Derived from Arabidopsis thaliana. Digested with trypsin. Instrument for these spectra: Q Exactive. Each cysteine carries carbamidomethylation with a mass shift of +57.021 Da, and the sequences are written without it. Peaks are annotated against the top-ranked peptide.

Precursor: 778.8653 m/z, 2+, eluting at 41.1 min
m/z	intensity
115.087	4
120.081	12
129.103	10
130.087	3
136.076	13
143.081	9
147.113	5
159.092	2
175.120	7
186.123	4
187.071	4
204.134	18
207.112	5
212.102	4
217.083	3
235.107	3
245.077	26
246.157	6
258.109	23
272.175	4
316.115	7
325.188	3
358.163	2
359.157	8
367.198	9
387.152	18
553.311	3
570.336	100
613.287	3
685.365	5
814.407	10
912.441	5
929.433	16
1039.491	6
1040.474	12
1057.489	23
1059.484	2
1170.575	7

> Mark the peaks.
m/z 175.120: y1 +R
m/z 246.157: y2 +A
m/z 570.336: y5 +PNI
m/z 685.365: y6 +D
m/z 814.407: y7 +E
m/z 929.433: y8 +D
m/z 1057.489: y9 +Q
m/z 1170.575: y10 +I
m/z 143.081: b2 +AA
m/z 258.109: b3 +D
m/z 387.152: b4 +E
m/z 553.311: y5-NH3
m/z 1039.491: y9-H2O
m/z 1040.474: y9-NH3
m/z 115.087: a2
m/z 359.157: a4
m/z 187.071: int(AD)
m/z 212.102: int(PN)
m/z 217.083: int(DE-CO)
m/z 245.077: int(DE)
m/z 316.115: int(ADE)
m/z 325.188: int(PNI)
m/z 358.163: int(DEI)

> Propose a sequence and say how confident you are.
#1 AADEIQDEDPNIAR | secure, 99%

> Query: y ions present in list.
y1, y2, y5, y6, y7, y8, y9 and y10.

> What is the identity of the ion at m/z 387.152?
At m/z 387.152 the ion is b4, which denotes the first 4 residues (AADE), charge 1+.

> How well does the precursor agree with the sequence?
Theoretical m/z = 778.8630, thus error = +3.0 ppm.